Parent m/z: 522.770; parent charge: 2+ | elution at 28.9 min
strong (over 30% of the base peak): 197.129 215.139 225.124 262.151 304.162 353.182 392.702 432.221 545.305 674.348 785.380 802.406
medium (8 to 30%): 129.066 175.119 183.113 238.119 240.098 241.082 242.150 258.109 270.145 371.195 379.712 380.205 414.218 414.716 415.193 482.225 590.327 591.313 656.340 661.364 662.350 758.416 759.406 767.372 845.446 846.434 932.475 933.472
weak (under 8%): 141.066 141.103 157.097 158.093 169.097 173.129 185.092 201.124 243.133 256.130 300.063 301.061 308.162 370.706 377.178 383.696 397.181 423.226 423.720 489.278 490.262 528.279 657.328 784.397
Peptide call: Q[Deamidated]IQELQER, probability 99%
Molecular formula: C43H73N13O17
Monoisotopic mass: 1043.5247 Da
Bond coverage: 6 of 7
Neutral mass: 1043.525 Da
Order not shown by the fragments: Q1-I2
Ions assigned: y5 674.35; y6 802.41; y4 545.31; a2 215.14; y3 432.22; b3-H2O 353.18; y6-H2O^2+ 392.70; y2 304.16; b2-H2O 225.12; y6-NH3 785.38; y1 175.12; internal QE 258.11; b3 371.20; y3-NH3 415.19; b4-H2O 482.23; y5-H2O 656.34; internal IQ 242.15; internal QE-H2O 240.10; b2 243.13; y6-H2O 784.40; y1-NH3 158.09; y4-NH3 528.28

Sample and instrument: The sample was taken from Homo sapiens. Method used for fragmentation: HCD.